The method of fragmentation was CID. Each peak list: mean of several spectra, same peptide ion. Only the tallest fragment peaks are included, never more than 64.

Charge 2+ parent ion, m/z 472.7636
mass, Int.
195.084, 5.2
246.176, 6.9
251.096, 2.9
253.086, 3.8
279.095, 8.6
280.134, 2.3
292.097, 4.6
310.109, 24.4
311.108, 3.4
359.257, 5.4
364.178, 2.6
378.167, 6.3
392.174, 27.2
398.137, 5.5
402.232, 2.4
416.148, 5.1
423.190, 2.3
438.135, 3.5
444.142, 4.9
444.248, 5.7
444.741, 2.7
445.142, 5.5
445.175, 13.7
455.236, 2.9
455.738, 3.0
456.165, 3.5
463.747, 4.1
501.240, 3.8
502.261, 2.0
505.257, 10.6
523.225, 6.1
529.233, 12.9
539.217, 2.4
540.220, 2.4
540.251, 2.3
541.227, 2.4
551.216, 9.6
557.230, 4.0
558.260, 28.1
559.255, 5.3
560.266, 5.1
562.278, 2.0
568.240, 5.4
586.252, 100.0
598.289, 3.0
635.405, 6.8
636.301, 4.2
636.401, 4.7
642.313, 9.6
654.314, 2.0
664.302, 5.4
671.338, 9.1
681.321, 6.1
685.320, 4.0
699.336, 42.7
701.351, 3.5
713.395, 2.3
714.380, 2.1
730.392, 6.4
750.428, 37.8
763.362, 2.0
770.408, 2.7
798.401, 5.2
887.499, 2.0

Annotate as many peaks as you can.
246.176  y2
359.257  y3
635.405  y5
750.428  y6
444.248  y7^2
195.084  b2
310.109  b3
586.252  b5
699.336  b6
798.401  b7
292.097  b3-18
568.240  b5-18
681.321  b6-18
558.260  a5
671.338  a6
770.408  a7
463.747  parent-18^2
251.096  int(DY-28)
253.086  int(HD)
279.095  int(DY)
392.174  int(DYI)
416.148  int(HDY)
505.257  int(DYII)
529.233  int(HDYI)
311.108  b3 isotope
559.255  a5 isotope
636.401  y5 isotope

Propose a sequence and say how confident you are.
GHDYIIVK
Chance of being right: 99%